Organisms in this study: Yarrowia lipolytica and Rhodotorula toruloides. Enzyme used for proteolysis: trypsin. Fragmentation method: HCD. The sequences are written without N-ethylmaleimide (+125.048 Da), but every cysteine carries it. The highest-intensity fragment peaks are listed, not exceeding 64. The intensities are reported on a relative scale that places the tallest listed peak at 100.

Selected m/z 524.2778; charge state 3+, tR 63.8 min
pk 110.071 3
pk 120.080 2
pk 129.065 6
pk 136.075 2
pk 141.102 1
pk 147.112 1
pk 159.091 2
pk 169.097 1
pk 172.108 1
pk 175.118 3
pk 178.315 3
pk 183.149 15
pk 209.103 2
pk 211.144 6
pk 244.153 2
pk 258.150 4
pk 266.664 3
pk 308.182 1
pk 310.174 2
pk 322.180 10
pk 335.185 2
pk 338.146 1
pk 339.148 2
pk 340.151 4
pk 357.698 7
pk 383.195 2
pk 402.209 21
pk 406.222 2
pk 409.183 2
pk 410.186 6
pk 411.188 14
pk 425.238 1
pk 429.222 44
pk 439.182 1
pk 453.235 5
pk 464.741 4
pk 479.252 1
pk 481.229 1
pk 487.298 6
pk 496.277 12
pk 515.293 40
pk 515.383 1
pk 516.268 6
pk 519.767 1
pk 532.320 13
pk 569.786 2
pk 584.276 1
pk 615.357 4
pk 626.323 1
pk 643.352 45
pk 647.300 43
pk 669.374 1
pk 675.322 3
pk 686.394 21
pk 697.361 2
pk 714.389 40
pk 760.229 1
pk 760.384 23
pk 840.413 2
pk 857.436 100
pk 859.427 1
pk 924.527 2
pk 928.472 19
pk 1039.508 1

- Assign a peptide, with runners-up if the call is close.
  RTSGLQAPIMCLR
P(correct): 99%
Other contenders: none in contention

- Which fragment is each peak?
  175.118: y1
647.300: y4
760.384: y5
857.436: y6
429.222: y6^2
928.472: y7
464.741: y7^2
402.209: b4
515.293: b5
258.150: b5^2
643.352: b6
322.180: b6^2
714.389: b7
357.698: b7^2
406.222: b8^2
924.527: b9
840.413: y6-NH3
1039.508: y8-NH3
626.323: b6-NH3
697.361: b7-NH3
487.298: a5
615.357: a6
686.394: a7
141.102: int AP-CO
169.097: int AP
183.149: int PI-CO
211.144: int PI